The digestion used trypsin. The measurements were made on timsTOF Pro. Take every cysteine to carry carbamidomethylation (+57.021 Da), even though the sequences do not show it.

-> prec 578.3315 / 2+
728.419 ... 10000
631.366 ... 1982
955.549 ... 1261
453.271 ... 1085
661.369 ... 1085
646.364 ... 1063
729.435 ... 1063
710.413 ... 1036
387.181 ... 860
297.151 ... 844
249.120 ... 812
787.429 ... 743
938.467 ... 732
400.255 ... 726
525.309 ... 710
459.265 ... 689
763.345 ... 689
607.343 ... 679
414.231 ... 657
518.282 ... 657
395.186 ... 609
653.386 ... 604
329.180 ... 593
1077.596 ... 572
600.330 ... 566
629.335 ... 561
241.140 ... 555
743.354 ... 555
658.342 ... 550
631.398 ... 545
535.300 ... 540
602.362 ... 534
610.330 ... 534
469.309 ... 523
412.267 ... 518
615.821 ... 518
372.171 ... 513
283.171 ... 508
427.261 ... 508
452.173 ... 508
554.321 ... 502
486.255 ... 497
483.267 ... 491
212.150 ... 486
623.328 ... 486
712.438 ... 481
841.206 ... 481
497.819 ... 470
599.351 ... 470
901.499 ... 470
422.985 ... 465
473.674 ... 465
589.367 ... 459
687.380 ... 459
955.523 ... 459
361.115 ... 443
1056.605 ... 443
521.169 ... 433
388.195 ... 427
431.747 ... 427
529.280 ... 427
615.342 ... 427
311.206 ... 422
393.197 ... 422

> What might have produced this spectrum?
VTNIPLLEEK [99%]

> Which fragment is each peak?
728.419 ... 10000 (y6)
631.366 ... 1982 (y5)
955.549 ... 1261 (y8)
453.271 ... 1085 (int PLLE)
661.369 ... 1085 (?)
646.364 ... 1063 (?)
729.435 ... 1063 (?)
710.413 ... 1036 (y6-H2O)
387.181 ... 860 (y3-H2O)
297.151 ... 844 (b3-H2O)
249.120 ... 812 (?)
787.429 ... 743 (?)
938.467 ... 732 (?)
400.255 ... 726 (?)
525.309 ... 710 (b5)
459.265 ... 689 (?)
763.345 ... 689 (?)
607.343 ... 679 (?)
414.231 ... 657 (?)
518.282 ... 657 (y4)
395.186 ... 609 (?)
653.386 ... 604 (?)
329.180 ... 593 (int TNI)
1077.596 ... 572 (?)
600.330 ... 566 (?)
629.335 ... 561 (?)
241.140 ... 555 (?)
743.354 ... 555 (?)
658.342 ... 550 (?)
631.398 ... 545 (?)
535.300 ... 540 (?)
602.362 ... 534 (?)
610.330 ... 534 (?)
469.309 ... 523 (?)
412.267 ... 518 (?)
615.821 ... 518 (?)
372.171 ... 513 (?)
283.171 ... 508 (?)
427.261 ... 508 (?)
452.173 ... 508 (?)
554.321 ... 502 (?)
486.255 ... 497 (?)
483.267 ... 491 (?)
212.150 ... 486 (?)
623.328 ... 486 (?)
712.438 ... 481 (?)
841.206 ... 481 (?)
497.819 ... 470 (?)
599.351 ... 470 (?)
901.499 ... 470 (?)
422.985 ... 465 (?)
473.674 ... 465 (?)
589.367 ... 459 (?)
687.380 ... 459 (?)
955.523 ... 459 (?)
361.115 ... 443 (?)
1056.605 ... 443 (y9)
521.169 ... 433 (?)
388.195 ... 427 (?)
431.747 ... 427 (?)
529.280 ... 427 (?)
615.342 ... 427 (?)
311.206 ... 422 (?)
393.197 ... 422 (?)

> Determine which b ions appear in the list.
b5.

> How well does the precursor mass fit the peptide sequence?
Against the calculated m/z of 578.3346, the error is -5.4 ppm.

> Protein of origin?
Small ribosomal subunit protein mS35 (rsm24, Q09705), residues 137 to 146.

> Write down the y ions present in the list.
y4, y5, y6, y8 and y9.